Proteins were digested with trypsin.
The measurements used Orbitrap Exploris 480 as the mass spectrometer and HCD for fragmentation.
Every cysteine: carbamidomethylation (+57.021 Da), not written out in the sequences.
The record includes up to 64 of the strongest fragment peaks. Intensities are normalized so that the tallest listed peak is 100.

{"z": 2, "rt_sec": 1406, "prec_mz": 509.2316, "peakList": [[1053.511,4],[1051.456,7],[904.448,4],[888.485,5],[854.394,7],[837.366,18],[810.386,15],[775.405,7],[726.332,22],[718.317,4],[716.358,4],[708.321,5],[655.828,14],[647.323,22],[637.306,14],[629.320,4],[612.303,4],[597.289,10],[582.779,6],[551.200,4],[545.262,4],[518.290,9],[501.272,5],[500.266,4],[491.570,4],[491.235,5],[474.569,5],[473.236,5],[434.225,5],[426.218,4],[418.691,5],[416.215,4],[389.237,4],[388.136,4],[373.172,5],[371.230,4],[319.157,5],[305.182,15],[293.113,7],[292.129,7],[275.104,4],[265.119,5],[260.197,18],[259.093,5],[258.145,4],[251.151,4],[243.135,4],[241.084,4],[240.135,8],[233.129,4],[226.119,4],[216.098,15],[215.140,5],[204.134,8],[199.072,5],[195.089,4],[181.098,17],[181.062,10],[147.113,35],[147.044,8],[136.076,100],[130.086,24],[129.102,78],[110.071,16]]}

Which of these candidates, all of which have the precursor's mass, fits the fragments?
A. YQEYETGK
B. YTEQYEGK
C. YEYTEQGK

A, namely YQEYETGK. The matched b and y ions number 8 for A, 4 for B and 4 for C.

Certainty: 99%
Fragment annotation:
| m/z | ion |
|---|---|
| 147.113 | y1 |
| 204.134 | y2 |
| 305.182 | y3 |
| 434.225 | y4 |
| 597.289 | y5 |
| 726.332 | y6 |
| 854.394 | y7 |
| 292.129 | b2 |
| 129.102 | y1-H2O |
| 130.086 | y1-NH3 |
| 416.215 | y4-H2O |
| 708.321 | y6-H2O |
| 837.366 | y7-NH3 |
| 418.691 | y7-H2O 2+ |
| 275.104 | b2-NH3 |
| 136.076 | imm Y |